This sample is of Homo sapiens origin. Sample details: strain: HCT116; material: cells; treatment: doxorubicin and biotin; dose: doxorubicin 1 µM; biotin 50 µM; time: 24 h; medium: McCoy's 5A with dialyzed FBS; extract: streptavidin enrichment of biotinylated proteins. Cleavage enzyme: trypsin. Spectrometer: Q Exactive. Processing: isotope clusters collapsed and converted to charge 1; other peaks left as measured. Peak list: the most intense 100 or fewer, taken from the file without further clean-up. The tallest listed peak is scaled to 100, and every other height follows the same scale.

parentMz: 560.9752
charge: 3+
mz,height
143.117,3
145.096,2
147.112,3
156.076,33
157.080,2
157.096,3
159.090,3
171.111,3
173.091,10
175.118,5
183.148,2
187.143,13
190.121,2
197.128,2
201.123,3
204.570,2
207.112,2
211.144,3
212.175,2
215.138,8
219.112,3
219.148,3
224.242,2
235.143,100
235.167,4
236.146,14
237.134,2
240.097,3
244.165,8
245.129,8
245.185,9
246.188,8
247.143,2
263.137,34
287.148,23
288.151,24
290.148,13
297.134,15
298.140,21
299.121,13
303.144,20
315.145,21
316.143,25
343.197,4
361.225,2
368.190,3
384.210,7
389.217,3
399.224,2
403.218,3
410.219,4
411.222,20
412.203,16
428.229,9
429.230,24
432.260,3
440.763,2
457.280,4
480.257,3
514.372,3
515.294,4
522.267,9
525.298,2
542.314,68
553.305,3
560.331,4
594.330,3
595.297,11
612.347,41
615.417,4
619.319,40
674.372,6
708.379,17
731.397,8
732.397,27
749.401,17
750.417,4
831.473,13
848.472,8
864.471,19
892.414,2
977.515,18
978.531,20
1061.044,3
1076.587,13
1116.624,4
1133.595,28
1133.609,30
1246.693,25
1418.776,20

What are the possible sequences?
YVATLGVEVHPLVFH (confidence 0.99)

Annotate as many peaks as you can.
a2 235.14; y5 612.35; b2 263.14; y1 156.08; y10 1133.61; y11 1246.69; y13 1418.78; y2 303.14; y8 977.52; y6 749.40; a2 M+1 236.15; y9 1076.59; b2-18 245.13; y7 848.47; y12^2 674.37; y14-18^2 750.42; y4 515.29; int. ATLG 343.20; int. PLVF 457.28; y8-18^2 480.26; int. LGVE 399.22; y1 M+1 157.08

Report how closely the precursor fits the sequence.
theoretical_mz=560.9751; error=+0.1 ppm.